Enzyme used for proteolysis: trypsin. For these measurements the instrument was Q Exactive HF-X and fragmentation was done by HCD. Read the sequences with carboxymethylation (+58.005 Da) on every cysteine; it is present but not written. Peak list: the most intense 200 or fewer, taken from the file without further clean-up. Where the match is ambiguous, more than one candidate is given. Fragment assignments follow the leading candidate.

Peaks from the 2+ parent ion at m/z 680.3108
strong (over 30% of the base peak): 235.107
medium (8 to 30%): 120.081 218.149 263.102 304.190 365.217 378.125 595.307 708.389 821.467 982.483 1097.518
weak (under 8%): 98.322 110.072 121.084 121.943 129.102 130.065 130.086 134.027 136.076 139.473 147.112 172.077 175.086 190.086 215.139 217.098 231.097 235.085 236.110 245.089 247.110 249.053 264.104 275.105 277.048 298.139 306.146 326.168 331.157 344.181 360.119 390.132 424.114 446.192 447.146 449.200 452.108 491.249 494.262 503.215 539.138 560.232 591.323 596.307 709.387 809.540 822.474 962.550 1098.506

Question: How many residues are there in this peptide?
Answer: The peptide is 11 residues long.

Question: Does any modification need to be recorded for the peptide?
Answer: None to report.

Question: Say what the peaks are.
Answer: 147.112 is y1 +K; 218.149 is y2 +A; 365.217 is y3 +F; 494.262 is y4 +E; 595.307 is y5 +T; 708.389 is y6 +I; 821.467 is y7 +I; 982.483 is y8 +C; 1097.518 is y9 +D; 263.102 is b2 +DF; 378.125 is b3 +D; 539.138 is b4 +C; 129.102 is y1-18; 130.086 is y1-17; 245.089 is b2-18; 360.119 is b3-18; 235.107 is a2; 215.139 is internal-IT; 231.097 is internal-TE; 247.110 is internal-CI-28; 249.053 is internal-DC-28; 275.105 is internal-CI; 277.048 is internal-DC; 326.168 is internal-ITE-18; 344.181 is internal-ITE; 390.132 is internal-DCI; 424.114 is internal-FDC; 449.200 is internal-TEFA; 491.249 is internal-ITEF; 503.215 is internal-DCII; 120.081 is imm. F; 121.084 is imm. F iso1; 236.110 is a2 iso1; 264.104 is b2 iso1; 596.307 is y5 iso1; 709.387 is y6 iso1; 822.474 is y7 iso1

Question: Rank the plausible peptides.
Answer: DFDCIITEFAK (0.99)

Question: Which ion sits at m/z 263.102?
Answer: That's b2 at m/z 263.102, in other words the first 2 residues (DF), charge 1+.

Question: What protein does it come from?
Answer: Leucine-rich glioma-inactivated protein 1 (Lgi1, Q9JIA1, Mus musculus), residues 218 to 228; it is shared, with other genes numbering 1.